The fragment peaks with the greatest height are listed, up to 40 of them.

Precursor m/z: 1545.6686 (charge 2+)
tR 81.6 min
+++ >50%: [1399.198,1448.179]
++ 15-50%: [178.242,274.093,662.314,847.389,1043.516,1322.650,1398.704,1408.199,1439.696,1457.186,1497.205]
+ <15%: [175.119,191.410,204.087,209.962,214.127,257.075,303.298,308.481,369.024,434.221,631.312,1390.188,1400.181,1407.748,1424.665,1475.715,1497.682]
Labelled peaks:
175.119,y1 +R
434.221,y4 +GMA
662.314,y6 +PM
847.389,y8 +GQ
1043.516,y10 +PV
214.127,b2 +GR
1322.650,y13-98
Proposed peptides:
1. GRIPIVAQNS[+79.9663]EEES[+79.9663]PLS[+79.9663]PVGQPMGMAR 0.70

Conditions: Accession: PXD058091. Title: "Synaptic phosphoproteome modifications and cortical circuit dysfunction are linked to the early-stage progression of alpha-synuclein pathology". The sample comes from Mus musculus. The sample: strain: C57; material: sensorimotor cortex homogenate; treatment: alpha-synuclein preformed fibrils; time: 3 months post-injection; extract: phosphopeptide enrichment (PolyMAC). Proteolysis: trypsin. MS2 spectra: HCD, acquired on Orbitrap Fusion Lumos.